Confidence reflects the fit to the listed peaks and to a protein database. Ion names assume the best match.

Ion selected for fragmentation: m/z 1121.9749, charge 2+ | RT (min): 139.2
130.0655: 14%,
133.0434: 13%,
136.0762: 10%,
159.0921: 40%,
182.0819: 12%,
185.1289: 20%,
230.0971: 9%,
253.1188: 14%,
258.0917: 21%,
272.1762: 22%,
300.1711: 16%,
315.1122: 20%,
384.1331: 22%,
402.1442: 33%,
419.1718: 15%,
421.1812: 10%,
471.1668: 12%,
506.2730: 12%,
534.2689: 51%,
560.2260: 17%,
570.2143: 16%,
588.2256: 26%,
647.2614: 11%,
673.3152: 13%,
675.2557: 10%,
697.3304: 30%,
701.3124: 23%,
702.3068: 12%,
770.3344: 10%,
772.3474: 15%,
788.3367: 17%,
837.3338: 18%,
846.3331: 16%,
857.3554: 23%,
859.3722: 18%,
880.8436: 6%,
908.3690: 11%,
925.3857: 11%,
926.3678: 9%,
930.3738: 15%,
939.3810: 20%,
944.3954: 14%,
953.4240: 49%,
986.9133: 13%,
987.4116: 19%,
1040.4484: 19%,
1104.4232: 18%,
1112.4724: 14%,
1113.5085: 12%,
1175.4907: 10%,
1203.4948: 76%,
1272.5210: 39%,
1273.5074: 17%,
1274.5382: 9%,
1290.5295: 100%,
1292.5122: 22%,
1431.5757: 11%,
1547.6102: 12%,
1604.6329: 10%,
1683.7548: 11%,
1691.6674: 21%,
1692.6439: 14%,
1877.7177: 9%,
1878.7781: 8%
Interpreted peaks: 182.08 y1 +Y | 253.12 y2 +A | 953.42 y8 | 1040.45 y9 +S | 421.18 b4 | 534.27 b5 +I | 697.33 b6 +Y | 857.36 b7 +C[Carbamidomethyl] | 944.40 b8 +S | 1104.42 b9 +C[Carbamidomethyl] | 1203.49 b10 +V | 1290.53 b11 +S | 1547.61 b13 +PC[Carbamidomethyl] | 1604.63 b14 +G | 1691.67 b15 +S | 846.33 b15^2+ | 939.38 b16^2+ +W | 1272.52 b11-H2O | 837.33 b15-H2O^2+ | 930.37 b16-H2O^2+ | 986.91 b17-H2O^2+ | 506.27 a5 | 185.13 internal IA | 230.10 internal PC[Carbamidomethyl]-CO | 258.09 internal PC[Carbamidomethyl] | 272.18 internal WI-CO | 300.17 internal WI | 315.11 internal PC[Carbamidomethyl]G | 402.14 internal SPC[Carbamidomethyl]G | 588.23 internal PC[Carbamidomethyl]GSW | 701.31 internal PC[Carbamidomethyl]GSWI | 133.04 C(cam) immonium | 136.08 Y immonium | 159.09 W immonium | 987.41 b17-H2O^2+ isotope
Best match: GPEHIYC[Carbamidomethyl]SC[Carbamidomethyl]VSPC[Carbamidomethyl]GSWIAY (99%)
Chemical formula: C98H139N25O30S3; Theoretical neutral mass: 2241.9282 Da; Precursor error: +3.1 ppm; Intensity explained: 70%; Backbone bonds with an ion: 14 of 18; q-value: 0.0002; Source protein: UTP4 small subunit processome component (UTP4, A0A8V0XWI9); Location: 383-401; Neutral mass: 2241.935 Da; Specificity: one end was not made by the enzyme; Order not shown by the fragments: G1-H4, P12-C13

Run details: The sample: organism: Gallus gallus; fraction: high-pH fraction 7. The digestion used trypsin. Instrument: Q Exactive (fragmentation by HCD).